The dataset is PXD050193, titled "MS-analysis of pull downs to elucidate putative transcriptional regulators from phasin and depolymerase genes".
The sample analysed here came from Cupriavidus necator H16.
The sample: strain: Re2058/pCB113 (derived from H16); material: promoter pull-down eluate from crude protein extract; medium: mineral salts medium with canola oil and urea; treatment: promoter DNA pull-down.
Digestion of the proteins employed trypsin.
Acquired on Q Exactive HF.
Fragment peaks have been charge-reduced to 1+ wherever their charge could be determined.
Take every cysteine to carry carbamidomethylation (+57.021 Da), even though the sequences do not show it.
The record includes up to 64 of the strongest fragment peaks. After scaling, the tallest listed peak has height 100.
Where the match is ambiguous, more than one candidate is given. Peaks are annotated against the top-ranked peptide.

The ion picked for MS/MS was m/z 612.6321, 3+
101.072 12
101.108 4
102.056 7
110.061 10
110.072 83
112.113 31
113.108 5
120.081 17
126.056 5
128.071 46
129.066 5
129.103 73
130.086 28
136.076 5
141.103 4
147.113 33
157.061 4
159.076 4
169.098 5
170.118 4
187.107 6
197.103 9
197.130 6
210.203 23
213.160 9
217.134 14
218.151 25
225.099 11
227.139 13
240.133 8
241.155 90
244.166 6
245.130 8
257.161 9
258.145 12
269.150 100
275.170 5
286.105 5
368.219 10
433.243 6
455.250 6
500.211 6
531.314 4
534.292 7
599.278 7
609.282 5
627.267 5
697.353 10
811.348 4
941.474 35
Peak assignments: 101.07 is Imm-Q | 101.11 is Imm-K | 102.06 is Imm-E | 110.07 is Imm-H | 112.11 is a1 | 120.08 is Imm-F | 129.10 is y1-H2O | 130.09 is y1-NH3 | 136.08 is Imm-Y | 147.11 is y1 | 159.08 is internal-TG | 169.10 is internal-VS-H2O | 187.11 is internal-VS | 197.10 is internal-SH-CO | 217.13 is internal-PF-CO | 225.10 is internal-SH | 241.16 is a2 | 245.13 is internal-PF | 257.16 is y2-H2O | 258.15 is y2-NH3 | 269.15 is b2 | 275.17 is y2 | 368.22 is b3 | 433.24 is y4 | 455.25 is b4 | 534.29 is y5 | 697.35 is y6 | 941.47 is y8
ID: (+26.02)-IEVSSESHPFYTGTQK
Conf.: 0.85
Also possible: nothing close
Modifications: an acetaldehyde adduct on the N-terminus
Calculated mass: 1834.8737 Da
Error: +0.4 ppm
Intensity explained: 75%
Backbone bonds with an ion: 9 of 15
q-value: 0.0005
Protein: Large ribosomal subunit protein bL31B (rpmE2, Q0K929)
Position in protein: 47-62
Taxon: Cupriavidus necator